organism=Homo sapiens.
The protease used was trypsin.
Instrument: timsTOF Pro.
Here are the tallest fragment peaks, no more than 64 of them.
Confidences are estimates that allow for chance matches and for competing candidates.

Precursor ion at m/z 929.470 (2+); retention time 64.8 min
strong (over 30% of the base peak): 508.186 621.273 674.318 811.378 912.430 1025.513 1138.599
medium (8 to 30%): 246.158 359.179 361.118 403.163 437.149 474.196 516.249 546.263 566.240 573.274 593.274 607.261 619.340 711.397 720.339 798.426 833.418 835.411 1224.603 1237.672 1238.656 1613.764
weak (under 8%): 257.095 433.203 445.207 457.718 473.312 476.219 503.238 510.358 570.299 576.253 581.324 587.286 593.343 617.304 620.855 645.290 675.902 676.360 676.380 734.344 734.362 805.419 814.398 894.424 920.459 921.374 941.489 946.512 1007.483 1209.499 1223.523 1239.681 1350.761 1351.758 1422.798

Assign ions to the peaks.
{"y2": 246.158, "int(DC[Propionamide]A)": 361.118, "b3": 437.149, "b4": 508.186, "y5": 546.263, "a5": 593.274, "y6": 617.304, "y12^2": 619.340, "b5": 621.273, "y7": 674.318, "y14^2": 711.397, "b6": 720.339, "y15^2": 798.426, "y8": 811.378, "b7": 833.418, "y9-H2O": 894.424, "y9": 912.430, "precursor-H2O^2": 920.459, "b8": 946.512, "y10-H2O": 1007.483, "y10": 1025.513, "y11": 1138.599, "y12": 1237.672, "y13": 1350.761, "y13 iso1": 1351.758}

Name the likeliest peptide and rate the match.
FDC[Propionamide]AIVLLTHGANADAR
Estimated confidence: 0.99

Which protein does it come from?
85/88 kDa calcium-independent phospholipase A2 (PLA2G6, O60733), residues 330 to 346.